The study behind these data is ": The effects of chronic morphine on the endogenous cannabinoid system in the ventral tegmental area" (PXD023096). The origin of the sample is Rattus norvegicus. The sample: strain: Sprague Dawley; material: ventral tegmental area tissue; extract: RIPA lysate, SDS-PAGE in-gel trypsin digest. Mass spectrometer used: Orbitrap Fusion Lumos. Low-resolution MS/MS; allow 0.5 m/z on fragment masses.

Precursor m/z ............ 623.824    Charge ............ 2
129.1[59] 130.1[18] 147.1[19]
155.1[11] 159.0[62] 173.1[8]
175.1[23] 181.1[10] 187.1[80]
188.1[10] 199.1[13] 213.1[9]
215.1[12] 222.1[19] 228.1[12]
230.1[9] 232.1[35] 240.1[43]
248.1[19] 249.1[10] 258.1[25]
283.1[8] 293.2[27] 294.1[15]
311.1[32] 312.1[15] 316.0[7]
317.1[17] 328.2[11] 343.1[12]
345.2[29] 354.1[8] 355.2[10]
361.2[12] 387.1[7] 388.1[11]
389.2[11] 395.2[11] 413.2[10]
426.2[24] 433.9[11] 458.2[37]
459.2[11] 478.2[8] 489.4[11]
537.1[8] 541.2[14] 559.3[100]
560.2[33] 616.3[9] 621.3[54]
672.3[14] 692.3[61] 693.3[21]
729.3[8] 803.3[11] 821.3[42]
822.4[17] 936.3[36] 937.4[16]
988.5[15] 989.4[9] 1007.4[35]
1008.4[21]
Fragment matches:
mz,ion
692.3,y6+
621.3,y5+
240.1,b2+
821.3,y7+
458.2,y4+
936.3,y8+
232.1,y2+
1007.4,y9+
311.1,b3+
345.2,y3+
293.2,b3-H2O+
426.2,b4+
175.1,y1+
693.3,y6+ M+1
1008.4,y9+ M+1
222.1,b2-H2O+
822.4,y7+ M+1
937.4,y8+ M+1
459.2,y4+ M+1
803.3,y7-H2O+
328.2,y3-NH3+
283.1,a3+
537.1,b5-H2O+
ID: [Ammonia-loss]-QKADEAYLIGR
Chance of being right: 0.99
Formula: C55H87N15O18
Theoretical neutral mass: 1245.6354 Da
Backbone bonds with an ion: 9 of 10
Protein match: Pyruvate carboxylase, mitochondrial (Pc, P52873)
Measured neutral mass: 1245.633 Da